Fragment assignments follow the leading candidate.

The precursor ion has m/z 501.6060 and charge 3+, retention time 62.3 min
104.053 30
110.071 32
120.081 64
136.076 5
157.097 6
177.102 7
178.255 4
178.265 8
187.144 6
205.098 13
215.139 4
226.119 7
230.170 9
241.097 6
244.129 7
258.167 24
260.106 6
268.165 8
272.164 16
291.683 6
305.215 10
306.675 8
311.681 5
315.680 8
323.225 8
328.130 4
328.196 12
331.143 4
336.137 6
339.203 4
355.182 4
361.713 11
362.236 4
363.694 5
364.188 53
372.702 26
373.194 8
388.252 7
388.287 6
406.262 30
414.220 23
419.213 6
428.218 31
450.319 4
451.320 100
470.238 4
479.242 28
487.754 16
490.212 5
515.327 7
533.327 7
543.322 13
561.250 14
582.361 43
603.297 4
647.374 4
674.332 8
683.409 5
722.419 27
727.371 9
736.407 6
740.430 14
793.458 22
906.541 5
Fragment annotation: {"y1 +K[TMTpro]": 451.320, "y2 +M": 582.361, "y2^2": 291.683, "y3 +T": 683.409, "y4 +G": 740.430, "b2 +FG": 205.098, "b3 +M": 336.137, "y4-H2O": 722.419, "y4-H2O^2": 361.713, "y5-H2O": 793.458, "y6-H2O": 906.541, "b6-H2O": 561.250, "b7-H2O": 674.332, "a2": 177.102, "int. TL-CO": 187.144, "int. TL": 215.139, "int. AAT-H2O": 226.119, "int. AAT": 244.129, "int. GMA": 260.106, "int. GMAA": 331.143, "imm. M": 104.053, "imm. F": 120.081, "tag ion": 305.215}
Best hit: FGMAATLAGTMK[TMTpro] 99%
Modifications: a TMTpro tag on K12
Formula: C60[13C]7H112N14[15N]2O18S2
Calculated mass: 1501.7957 Da
Error: +0.3 ppm
Share of listed intensity explained: 47%
Cleavages seen: 6 of 11
Protein match: Very long-chain specific acyl-CoA dehydrogenase, mitochondrial (Acadvl, P50544)
Residues: 343-354
Taxon: Mus musculus
Observed mass: 1501.796 Da
Order not shown by the fragments: F1-G2, A4-A8

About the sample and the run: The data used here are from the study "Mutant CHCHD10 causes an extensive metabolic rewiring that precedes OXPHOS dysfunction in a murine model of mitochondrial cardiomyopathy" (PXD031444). Origin (species): Mus musculus. The sample: material: heart. The protein sample was treated with trypsin for digestion. The fragmentation method was HCD, and the measurements were made on Orbitrap Fusion Lumos.